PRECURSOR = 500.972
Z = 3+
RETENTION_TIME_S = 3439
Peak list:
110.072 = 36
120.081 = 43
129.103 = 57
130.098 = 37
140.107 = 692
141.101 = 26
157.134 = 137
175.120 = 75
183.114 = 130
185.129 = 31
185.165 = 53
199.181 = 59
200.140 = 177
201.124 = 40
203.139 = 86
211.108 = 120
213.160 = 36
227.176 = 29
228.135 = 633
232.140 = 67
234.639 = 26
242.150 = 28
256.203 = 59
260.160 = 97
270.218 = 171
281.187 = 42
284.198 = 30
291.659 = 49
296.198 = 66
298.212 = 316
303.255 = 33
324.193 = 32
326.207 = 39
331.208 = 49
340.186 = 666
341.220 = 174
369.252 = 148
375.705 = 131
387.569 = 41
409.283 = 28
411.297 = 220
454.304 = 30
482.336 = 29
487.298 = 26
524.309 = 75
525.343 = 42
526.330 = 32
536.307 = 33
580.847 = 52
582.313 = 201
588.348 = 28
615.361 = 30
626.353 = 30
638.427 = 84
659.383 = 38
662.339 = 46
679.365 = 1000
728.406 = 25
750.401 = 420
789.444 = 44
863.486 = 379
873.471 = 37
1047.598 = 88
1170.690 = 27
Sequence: LNILK[Propionyl]LAPGGHVGR (90%)
Calculated mass: 1499.8936 Da
Matched intensity: 75%
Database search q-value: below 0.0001
From protein: Large ribosomal subunit protein uL4 (RPL4, P36578)
Position in protein: 235-248
Residues the ladder does not order: L1-N2
Ion assignments: 175.120 -> y1+, 232.140 -> y2+, 331.208 -> y3+, 234.639 -> y4++, 582.313 -> y6+, 291.659 -> y6++, 679.365 -> y7+, 340.186 -> y7++, 750.401 -> y8+, 375.705 -> y8++, 863.486 -> y9+, 1047.598 -> y10+, 524.309 -> y10++, 580.847 -> y11++, 387.569 -> y11+++, 228.135 -> b2+, 341.220 -> b3+, 454.304 -> b4+, 638.427 -> b5+, 1170.690 -> b11+, 662.339 -> y7-NH3+, 211.108 -> b2-NH3+, 324.193 -> b3-NH3+, 200.140 -> a2+, 157.134 -> LA-CO internal, 185.129 -> LA internal, 199.181 -> IL-CO internal, 227.176 -> IL internal, 270.218 -> LK[Propionyl]-CO internal, 298.212 -> LK[Propionyl] internal, 369.252 -> K[Propionyl]LA internal, 411.297 -> ILK[Propionyl] internal, 482.336 -> LK[Propionyl]LA internal, 525.343 -> NILK[Propionyl] internal, 110.072 -> imm. H

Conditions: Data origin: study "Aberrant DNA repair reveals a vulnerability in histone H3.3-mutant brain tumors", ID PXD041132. The sample derives from Homo sapiens. Sample details: strain: U2OS; material: cells (histone gel bands from total extract). Proteolysis was carried out with trypsin. MS instrument: Q Exactive HF | fragmentation: HCD.